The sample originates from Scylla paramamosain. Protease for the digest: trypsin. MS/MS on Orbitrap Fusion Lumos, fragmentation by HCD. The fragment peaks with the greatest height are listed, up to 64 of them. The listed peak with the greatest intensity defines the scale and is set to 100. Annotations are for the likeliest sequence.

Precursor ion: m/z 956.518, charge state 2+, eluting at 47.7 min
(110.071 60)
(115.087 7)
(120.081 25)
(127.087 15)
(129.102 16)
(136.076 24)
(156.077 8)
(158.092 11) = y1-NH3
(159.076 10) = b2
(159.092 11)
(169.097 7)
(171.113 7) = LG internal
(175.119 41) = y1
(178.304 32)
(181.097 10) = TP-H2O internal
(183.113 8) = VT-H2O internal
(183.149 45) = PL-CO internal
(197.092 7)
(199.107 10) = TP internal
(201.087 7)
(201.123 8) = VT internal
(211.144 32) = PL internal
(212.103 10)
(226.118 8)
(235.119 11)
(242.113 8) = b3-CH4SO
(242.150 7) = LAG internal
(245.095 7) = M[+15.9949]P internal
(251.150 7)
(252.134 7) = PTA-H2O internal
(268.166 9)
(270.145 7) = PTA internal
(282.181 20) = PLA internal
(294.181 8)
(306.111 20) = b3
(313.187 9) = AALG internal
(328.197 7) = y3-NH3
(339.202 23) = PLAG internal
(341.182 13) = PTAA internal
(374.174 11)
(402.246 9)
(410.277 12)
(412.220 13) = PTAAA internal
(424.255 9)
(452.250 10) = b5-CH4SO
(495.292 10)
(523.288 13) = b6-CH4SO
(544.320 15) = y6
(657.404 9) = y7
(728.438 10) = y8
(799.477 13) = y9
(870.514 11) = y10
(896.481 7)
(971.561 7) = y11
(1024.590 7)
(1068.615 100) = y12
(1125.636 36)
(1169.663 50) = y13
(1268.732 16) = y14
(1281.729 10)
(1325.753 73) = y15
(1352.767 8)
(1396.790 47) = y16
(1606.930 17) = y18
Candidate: TGM[+15.9949]PLAGVTPTAAALGAAGIR
Certainty: very high
Modifications: oxidation on M3
Chemical formula: C82H142N24O26S
Monoisotopic mass: 1911.0248 Da
Share of listed intensity explained: 65%
Backbone bonds with an ion: 14 of 20
Source protein: RRM domain-containing protein (O3P69_020050, A0AAW0TKU6)
Position in protein: 417-437
Taxon: Scylla paramamosain
Measured neutral mass: 1911.021 Da
Order not shown by the fragments: T1-G2, P4-L5, G16-I20